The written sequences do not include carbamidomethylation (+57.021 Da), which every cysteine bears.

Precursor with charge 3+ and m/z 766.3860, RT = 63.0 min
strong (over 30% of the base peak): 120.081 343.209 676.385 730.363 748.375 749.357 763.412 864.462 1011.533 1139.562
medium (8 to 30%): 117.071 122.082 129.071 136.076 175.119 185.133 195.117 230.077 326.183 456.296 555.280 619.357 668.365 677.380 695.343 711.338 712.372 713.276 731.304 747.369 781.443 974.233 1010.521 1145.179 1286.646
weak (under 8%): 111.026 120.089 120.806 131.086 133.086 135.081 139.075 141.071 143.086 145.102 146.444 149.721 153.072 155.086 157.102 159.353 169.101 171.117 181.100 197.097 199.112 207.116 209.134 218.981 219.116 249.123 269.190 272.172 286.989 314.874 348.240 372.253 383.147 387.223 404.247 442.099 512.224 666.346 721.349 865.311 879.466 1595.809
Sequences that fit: {"PTINELLNDEFFTSGYIPAR": "90%"}
Modifications: none | Elemental formula: C105H157N25O33 | Theoretical neutral mass: 2296.1376 Da | Mass error: -0.6 ppm | Intensity explained: 53%
Fragment matches: 175.119 y1, 343.209 y3, 456.296 y4, 619.357 y5, 676.385 y6, 763.412 y7, 864.462 y8, 1011.533 y9, 555.280 b5, 668.365 b6, 781.443 b7, 1010.521 b9, 1139.562 b10, 1286.646 b11, 326.183 y3-NH3, 181.100 b2-H2O, 230.077 internal ND, 249.123 internal FT, 120.081 F immonium, 136.076 Y immonium

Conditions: Biological source: Homo sapiens. Digestion: trypsin. Which fragmentation method? HCD.